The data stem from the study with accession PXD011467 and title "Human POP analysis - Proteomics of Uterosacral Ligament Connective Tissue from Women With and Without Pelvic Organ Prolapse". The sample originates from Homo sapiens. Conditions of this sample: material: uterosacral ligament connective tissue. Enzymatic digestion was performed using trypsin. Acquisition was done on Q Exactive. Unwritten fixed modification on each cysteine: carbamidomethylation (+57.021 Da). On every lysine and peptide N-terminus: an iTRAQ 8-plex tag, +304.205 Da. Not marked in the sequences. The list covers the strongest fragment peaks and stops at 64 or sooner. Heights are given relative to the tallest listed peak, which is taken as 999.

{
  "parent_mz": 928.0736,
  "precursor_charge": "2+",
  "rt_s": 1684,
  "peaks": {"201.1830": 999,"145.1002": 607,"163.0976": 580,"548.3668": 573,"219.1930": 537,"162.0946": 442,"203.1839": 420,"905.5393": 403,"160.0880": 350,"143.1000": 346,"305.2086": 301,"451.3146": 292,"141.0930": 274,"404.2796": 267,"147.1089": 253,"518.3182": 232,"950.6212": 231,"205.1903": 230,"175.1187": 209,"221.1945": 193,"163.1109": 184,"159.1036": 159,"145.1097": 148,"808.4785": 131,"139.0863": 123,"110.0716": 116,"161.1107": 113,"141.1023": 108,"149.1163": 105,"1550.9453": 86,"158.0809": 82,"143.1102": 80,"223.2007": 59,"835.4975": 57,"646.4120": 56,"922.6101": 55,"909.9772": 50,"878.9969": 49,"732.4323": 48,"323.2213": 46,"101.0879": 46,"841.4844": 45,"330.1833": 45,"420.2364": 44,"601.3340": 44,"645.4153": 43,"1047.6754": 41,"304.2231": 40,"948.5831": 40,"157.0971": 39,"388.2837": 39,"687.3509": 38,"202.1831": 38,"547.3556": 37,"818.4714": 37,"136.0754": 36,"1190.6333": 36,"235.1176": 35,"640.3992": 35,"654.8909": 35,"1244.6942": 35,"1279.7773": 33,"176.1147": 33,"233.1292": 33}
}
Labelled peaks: y1 +K at 451.3146, y2 +P at 548.3668, y4 +PY at 808.4785, y5 +P at 905.5393, b1 +V at 404.2796, b2 +N at 518.3182, b3 +K at 950.6212, b4 +P at 1047.6754, a3 at 922.6101, Y immonium at 136.0754, cleaved tag at 305.2086
Best hit: VNKPPYPK, 99%
Molecular formula: C66[13C]21H143N20[15N]3O20
Monoisotopic mass: 1854.1495 Da
Matched intensity: 24%
Cleavages seen: 6 of 7
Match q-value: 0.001
Observed mass: 1854.133 Da
Order not fixed by the main ion series: P5-Y6